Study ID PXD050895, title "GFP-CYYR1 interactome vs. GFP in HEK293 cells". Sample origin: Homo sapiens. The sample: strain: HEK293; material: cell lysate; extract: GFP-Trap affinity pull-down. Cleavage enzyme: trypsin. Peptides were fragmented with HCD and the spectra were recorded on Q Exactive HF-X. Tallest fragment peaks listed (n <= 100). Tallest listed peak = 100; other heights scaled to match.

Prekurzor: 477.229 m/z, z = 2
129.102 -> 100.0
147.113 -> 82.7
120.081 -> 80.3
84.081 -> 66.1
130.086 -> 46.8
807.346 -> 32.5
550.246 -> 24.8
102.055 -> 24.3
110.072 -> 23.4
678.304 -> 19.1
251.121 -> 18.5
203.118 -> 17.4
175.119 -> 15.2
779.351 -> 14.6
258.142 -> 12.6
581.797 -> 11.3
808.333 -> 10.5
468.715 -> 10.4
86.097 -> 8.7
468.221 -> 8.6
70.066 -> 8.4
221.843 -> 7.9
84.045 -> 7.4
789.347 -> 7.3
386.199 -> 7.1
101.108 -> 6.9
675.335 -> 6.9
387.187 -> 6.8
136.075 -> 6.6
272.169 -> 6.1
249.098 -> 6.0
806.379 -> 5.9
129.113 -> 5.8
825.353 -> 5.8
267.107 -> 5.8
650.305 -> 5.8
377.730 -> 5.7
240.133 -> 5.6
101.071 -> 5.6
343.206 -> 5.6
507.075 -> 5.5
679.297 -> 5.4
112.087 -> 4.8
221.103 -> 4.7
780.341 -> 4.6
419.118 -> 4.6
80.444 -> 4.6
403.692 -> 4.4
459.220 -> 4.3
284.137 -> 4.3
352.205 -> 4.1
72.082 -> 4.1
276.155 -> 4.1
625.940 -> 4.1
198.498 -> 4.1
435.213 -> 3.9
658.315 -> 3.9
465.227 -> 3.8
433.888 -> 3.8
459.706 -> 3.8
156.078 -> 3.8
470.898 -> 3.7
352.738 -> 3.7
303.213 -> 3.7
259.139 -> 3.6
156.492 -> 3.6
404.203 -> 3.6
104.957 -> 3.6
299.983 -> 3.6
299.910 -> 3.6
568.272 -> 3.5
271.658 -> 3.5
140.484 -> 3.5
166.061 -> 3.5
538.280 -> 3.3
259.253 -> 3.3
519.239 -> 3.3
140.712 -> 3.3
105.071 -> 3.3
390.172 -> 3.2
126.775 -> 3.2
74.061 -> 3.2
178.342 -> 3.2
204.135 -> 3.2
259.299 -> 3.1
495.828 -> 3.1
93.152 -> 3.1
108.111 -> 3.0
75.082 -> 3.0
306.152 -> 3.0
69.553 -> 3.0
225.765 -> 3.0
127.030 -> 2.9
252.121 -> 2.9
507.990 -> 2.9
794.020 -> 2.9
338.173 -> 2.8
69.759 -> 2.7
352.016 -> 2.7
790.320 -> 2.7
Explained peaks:
ion	m/z
immonium E-H2O	84.045
immonium K-NH3	84.081
immonium Q	101.071
immonium K	101.108
immonium E	102.055
immonium R-NH3	112.087
immonium F	120.081
y1-H2O	129.102
immonium R	129.113
y1-NH3	130.086
y1	147.113
a2	251.121
y2-H2O	258.142
y2	276.155
y5^2	338.173
y3-H2O	386.199
y3-NH3	387.187
y6^2	403.692
b3	435.213
precursor-H2O^2	468.221
precursor-NH3^2	468.715
y4	519.239
b4	550.246
a5	650.305
y5-NH3	658.315
y5	675.335
b5	678.304
a6	779.351
b6-H2O	789.347
b6-NH3	790.320
y6	806.379
b6	807.346
Peptide candidates:
#1 FMRDQEK: secure, 99%
PTMs: none; Chemical formula: C40H64N12O13S; Monoisotopic mass: 952.4437 Da; Explained intensity: 65%; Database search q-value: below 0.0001; Protein match: DNA-dependent protein kinase catalytic subunit (PRKDC, P78527); Order not fixed by the main ion series: none